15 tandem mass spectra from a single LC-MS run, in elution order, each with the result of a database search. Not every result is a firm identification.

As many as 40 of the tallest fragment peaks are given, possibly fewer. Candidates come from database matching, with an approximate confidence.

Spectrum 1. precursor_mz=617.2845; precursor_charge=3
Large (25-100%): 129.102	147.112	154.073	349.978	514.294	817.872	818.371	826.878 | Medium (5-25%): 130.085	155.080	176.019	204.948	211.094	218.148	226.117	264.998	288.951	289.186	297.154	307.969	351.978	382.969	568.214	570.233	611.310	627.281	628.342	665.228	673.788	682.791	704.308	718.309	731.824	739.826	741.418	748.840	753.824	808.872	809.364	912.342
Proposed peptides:
1. TPGVGEHQLHINPQAAK + an iron(III) ion in place of three protons (+52.911 Da) (site open): 40%
Ions assigned: 129.102 (y1-H2O), 130.085 (y1-NH3), 147.112 (y1), 218.148 (y2), 289.186 (y3), 297.154 (int PQA), 514.294 (y5), 611.310 (y6-NH3), 628.342 (y6), 739.826 (y13-NH3++), 741.418 (y7), 817.872 (y15-NH3++), 818.371 (y15-NH3++ iso1)

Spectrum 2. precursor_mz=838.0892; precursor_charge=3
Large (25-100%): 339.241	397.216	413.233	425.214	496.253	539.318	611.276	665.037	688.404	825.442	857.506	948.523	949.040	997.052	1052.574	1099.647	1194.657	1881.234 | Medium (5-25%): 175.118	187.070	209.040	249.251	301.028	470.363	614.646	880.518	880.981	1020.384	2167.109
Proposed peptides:
1. AEC[+57.0215]EKDKQEVVAAGGLHILGTER picked at isotope +2: 60%
Ions assigned: 175.118 (y1), 413.233 (y7++), 688.404 (y6), 825.442 (y7), 880.981 (y17-NH3++), 1052.574 (y10), 1194.657 (y12)

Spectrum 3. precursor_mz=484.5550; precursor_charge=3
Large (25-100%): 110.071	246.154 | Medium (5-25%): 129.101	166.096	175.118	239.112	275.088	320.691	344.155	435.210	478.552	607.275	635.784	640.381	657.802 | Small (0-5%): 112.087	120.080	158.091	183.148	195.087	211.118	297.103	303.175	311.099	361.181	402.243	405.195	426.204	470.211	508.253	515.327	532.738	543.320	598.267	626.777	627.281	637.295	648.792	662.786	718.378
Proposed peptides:
1. HTASGELPLFDAR + a calcium ion in place of two protons (+37.947 Da) (site open): 90%
Ions assigned: 110.071 (imm. H), 112.087 (imm. R-NH3), 120.080 (imm. F), 158.091 (y1-NH3), 175.118 (y1), 211.118 (a2), 239.112 (b2), 246.154 (y2), 311.099 (b6++), 344.155 (y3-NH3), 361.181 (y3), 478.552 (precursor-H2O+++), 508.253 (y4), 598.267 (y11-H2O++), 607.275 (y11++), 648.792 (y12-H2O++), 657.802 (y12++), 718.378 (y6)

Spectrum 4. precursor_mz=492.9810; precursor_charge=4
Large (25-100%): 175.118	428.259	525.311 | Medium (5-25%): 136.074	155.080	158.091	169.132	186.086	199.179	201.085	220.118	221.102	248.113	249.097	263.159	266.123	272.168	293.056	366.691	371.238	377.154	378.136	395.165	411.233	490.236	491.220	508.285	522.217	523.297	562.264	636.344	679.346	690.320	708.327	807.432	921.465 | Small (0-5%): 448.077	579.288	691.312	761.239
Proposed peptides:
1. QHELAELGTVANQPGPVR + an iron(III) ion in place of three protons (+52.911 Da) (site open): 40%
Ions assigned: 155.080 (int PG), 158.091 (y1-NH3), 175.118 (y1), 186.086 (int AN), 201.085 (int AE), 248.113 (b2-H2O), 249.097 (b2-NH3), 263.159 (y5++), 266.123 (b2), 371.238 (y3), 411.233 (y4-NH3), 428.259 (y4), 448.077 (b3), 508.285 (y5-NH3), 525.311 (y5), 636.344 (y6-NH3), 761.239 (b6)

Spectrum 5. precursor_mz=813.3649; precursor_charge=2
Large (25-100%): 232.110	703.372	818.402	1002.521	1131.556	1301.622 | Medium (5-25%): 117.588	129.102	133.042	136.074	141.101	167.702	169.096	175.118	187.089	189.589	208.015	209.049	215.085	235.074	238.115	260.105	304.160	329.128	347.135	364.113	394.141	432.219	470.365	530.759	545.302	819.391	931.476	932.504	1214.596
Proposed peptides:
1. C[+57.0215]VSM[+15.9949]EALDSALQER picked at isotope +1: 99%
Ions assigned: 133.042 (a1), 175.118 (y1), 232.110 (a2), 235.074 (int SM[+15.9949]), 260.105 (b2), 304.160 (y2), 329.128 (b3-H2O), 347.135 (b3), 364.113 (int SM[+15.9949]E), 432.219 (y3), 545.302 (y4), 703.372 (y6), 818.402 (y7), 931.476 (y8), 1002.521 (y9), 1131.556 (y10), 1214.596 (y11-CH4SO), 1301.622 (y12-CH4SO)

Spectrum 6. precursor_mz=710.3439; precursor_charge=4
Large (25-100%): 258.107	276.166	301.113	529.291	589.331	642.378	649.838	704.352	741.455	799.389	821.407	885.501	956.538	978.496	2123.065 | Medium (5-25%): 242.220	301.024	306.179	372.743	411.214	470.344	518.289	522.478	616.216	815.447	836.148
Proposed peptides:
1. DAAIGKDQIGYINAHGTSTM[+15.9949]ADAIETR picked at isotope +3: 60%
Ions assigned: 258.107 (b3), 276.166 (y2), 518.289 (y4), 589.331 (y5), 704.352 (y6), 799.389 (b8)

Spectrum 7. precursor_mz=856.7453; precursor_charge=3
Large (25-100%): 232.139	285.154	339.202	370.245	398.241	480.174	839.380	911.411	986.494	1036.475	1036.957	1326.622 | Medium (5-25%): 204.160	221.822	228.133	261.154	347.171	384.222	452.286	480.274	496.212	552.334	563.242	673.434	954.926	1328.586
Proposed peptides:
1. IGNLVYSPSSSHPDQPVNLSEN[+0.9840]GR: 90%
Ions assigned: 228.133 (int NL), 232.139 (y2), 285.154 (b3), 347.171 (y3), 370.245 (a4), 384.222 (int GNLV), 398.241 (b4), 480.274 (b5-NH3), 496.212 (int PSSSH), 563.242 (y5), 911.411 (y17++), 954.926 (y18++), 986.494 (y9), 1036.475 (y19++), 1326.622 (y12)

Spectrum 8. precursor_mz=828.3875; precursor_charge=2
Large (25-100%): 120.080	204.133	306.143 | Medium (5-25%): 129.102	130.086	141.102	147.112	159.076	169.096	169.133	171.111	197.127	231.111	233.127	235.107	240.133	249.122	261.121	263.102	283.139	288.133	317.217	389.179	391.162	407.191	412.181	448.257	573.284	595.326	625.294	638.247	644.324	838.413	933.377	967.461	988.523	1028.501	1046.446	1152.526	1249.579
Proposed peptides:
1. TGFTPGQENEFM[+57.0215]IK: 35%
2. TGFTPGQENEFMIK[+57.0215]: 10%
The site of the modification is ambiguous.
Ions assigned (first sequence): 120.080 (imm. F), 129.102 (y1-H2O), 130.086 (y1-NH3), 147.112 (y1), 159.076 (b2), 231.111 (int FT-H2O), 249.122 (int FT), 283.139 (int PGQ), 288.133 (b3-H2O), 306.143 (b3), 389.179 (b4-H2O), 391.162 (int NEF), 407.191 (b4), 412.181 (int PGQE), 448.257 (y3), 595.326 (y4), 625.294 (y10++), 838.413 (y6), 967.461 (y7), 1152.526 (y9), 1249.579 (y10)

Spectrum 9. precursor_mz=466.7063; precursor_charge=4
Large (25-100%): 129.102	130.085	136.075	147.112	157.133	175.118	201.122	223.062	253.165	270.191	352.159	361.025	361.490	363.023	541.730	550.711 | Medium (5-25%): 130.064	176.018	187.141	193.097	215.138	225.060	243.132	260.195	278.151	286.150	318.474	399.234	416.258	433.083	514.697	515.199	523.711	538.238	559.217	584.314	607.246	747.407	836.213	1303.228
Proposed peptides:
1. LREQGYAPEMIEMMK with a calcium ion in place of two protons (+37.947 Da); the site is not settled: 90%
Ions assigned: 129.102 (y1-H2O), 130.085 (y1-NH3), 136.075 (imm. Y), 147.112 (y1), 215.138 (int IE-CO), 243.132 (int IE), 253.165 (b2-NH3), 270.191 (b2), 278.151 (y2), 286.150 (int RE), 399.234 (b3), 514.697 (y8-H2O++), 515.199 (y8-NH3++), 523.711 (y8++), 538.238 (y4), 541.730 (b9++), 550.711 (y9-NH3++), 559.217 (y9++), 584.314 (b5), 607.246 (b10++)

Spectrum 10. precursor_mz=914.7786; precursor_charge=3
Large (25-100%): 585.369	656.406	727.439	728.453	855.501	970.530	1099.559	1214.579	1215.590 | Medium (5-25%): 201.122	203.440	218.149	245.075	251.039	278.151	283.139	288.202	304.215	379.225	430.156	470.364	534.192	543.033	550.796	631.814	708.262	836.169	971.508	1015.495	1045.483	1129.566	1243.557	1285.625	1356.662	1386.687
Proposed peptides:
1. VTNNSSGEHGFLLTADEN[+0.9840]QAAPTVLR: 90%
Ions assigned: 201.122 (b2), 245.075 (int DE), 288.202 (y2), 585.369 (y5), 656.406 (y6), 727.439 (y7), 855.501 (y8), 970.530 (y9), 1099.559 (y10), 1214.579 (y11), 1215.590 (y11 iso1), 1243.557 (b12), 1285.625 (y12), 1356.662 (b13), 1386.687 (y13)

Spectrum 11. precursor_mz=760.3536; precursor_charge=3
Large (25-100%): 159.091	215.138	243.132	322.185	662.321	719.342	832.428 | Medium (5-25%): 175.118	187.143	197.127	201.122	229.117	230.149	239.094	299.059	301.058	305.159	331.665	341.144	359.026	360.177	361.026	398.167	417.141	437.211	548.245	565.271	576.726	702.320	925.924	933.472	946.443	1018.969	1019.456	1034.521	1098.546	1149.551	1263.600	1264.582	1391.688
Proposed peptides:
1. LEWNDQTKN[+0.9840]DTTIGPQDFR: 50%
2. LEWN[+0.9840]DQTKNDTTIGPQDFR: 40%
3. LEWNDQ[+0.9840]TKNDTTIGPQDFR: 10%
The site of the modification is ambiguous.
Ions assigned (first sequence): 159.091 (imm. W), 175.118 (y1), 215.138 (a2), 230.149 (int TK), 243.132 (b2), 305.159 (y2-NH3), 322.185 (y2), 331.665 (y5++), 341.144 (int PQD), 360.177 (y6++), 398.167 (int GPQD), 437.211 (y3), 548.245 (y4-NH3), 565.271 (y4), 662.321 (y5), 702.320 (y6-NH3), 719.342 (y6), 832.428 (y7), 925.924 (y16++), 933.472 (y8), 1018.969 (y17++), 1034.521 (y9), 1149.551 (y10), 1264.582 (y11)

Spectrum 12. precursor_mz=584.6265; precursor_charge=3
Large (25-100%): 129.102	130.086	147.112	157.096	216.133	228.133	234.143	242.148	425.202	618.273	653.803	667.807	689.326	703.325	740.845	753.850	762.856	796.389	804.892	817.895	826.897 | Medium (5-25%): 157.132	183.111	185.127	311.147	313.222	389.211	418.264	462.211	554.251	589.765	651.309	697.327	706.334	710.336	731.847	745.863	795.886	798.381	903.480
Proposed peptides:
1. VGALLELDGPTTEALSK and a calcium ion in place of two protons (+37.947 Da), position not fixed by the fragments: 90%
Ions assigned: 129.102 (a2), 130.086 (y1-NH3), 147.112 (y1), 157.096 (b2), 157.132 (int AL-CO), 185.127 (int AL), 216.133 (y2-H2O), 228.133 (b3), 234.143 (y2), 242.148 (int GAL), 418.264 (y4), 697.327 (y13-H2O++), 706.334 (y13++), 817.895 (y16-H2O++), 826.897 (y16++), 903.480 (y9)

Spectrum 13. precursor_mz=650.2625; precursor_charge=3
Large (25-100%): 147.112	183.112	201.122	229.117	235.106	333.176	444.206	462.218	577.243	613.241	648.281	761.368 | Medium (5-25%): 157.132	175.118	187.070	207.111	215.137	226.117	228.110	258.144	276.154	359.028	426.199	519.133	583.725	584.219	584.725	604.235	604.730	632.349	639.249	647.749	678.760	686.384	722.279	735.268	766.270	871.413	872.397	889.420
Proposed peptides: not identified

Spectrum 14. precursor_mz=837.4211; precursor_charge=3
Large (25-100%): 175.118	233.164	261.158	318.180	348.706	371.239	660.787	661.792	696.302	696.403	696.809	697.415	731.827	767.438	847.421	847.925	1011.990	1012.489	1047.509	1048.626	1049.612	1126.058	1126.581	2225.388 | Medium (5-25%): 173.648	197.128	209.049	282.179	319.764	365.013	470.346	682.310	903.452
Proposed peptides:
1. FLGVAAEEPAPAEAAPLAAPVEPVR + a calcium ion in place of two protons (+37.947 Da) (site open): 40%
Ions assigned: 175.118 (y1), 197.128 (int PV), 233.164 (a2), 261.158 (b2), 282.179 (int APL), 318.180 (b3), 348.706 (y6++), 371.239 (y3), 696.403 (y6), 767.438 (y7), 847.421 (y17++), 847.925 (y17++ iso1), 1011.990 (y20++), 1012.489 (y20++ iso1), 1047.509 (y21++)

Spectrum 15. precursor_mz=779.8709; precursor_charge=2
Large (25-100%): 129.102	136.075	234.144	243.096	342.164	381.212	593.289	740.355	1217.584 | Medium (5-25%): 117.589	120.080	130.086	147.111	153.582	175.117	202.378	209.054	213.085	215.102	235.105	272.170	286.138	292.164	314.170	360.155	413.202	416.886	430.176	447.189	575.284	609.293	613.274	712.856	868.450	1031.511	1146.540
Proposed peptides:
1. [+27.9949]-DVVADYKFPDFSK: 90%
Ions assigned: 120.080 (imm. F), 129.102 (y1-H2O), 130.086 (y1-NH3), 136.075 (imm. Y), 147.111 (y1), 213.085 (int PD), 215.102 (a2), 234.144 (y2), 235.105 (int FS), 243.096 (b2), 286.138 (int VAD), 292.164 (int YK), 314.170 (a3), 342.164 (b3), 360.155 (int FPD), 381.212 (y3), 413.202 (b4), 575.284 (y5-H2O), 593.289 (y5), 609.293 (y10++), 740.355 (y6), 868.450 (y7), 1031.511 (y8), 1146.540 (y9), 1217.584 (y10)

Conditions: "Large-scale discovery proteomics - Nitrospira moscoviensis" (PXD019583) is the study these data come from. Organism(s): Nitrospira moscoviensis. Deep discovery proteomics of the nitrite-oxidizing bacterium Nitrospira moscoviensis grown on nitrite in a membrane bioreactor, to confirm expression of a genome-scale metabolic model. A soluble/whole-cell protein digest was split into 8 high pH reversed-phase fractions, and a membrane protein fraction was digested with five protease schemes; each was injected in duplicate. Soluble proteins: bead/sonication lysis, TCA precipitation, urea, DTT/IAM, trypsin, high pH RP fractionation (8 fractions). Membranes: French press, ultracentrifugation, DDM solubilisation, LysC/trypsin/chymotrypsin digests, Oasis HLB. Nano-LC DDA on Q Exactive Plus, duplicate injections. The sample: run type: fraction series; strain: M-1; genome: NZ_CP011801.1; material: cells; medium: NOB mineral salts medium with nitrite; setting: membrane bioreactor, steady state; extract: soluble protein fraction, high pH reversed-phase fractionated; fraction: high pH fraction 4. Enzyme used for proteolysis: trypsin.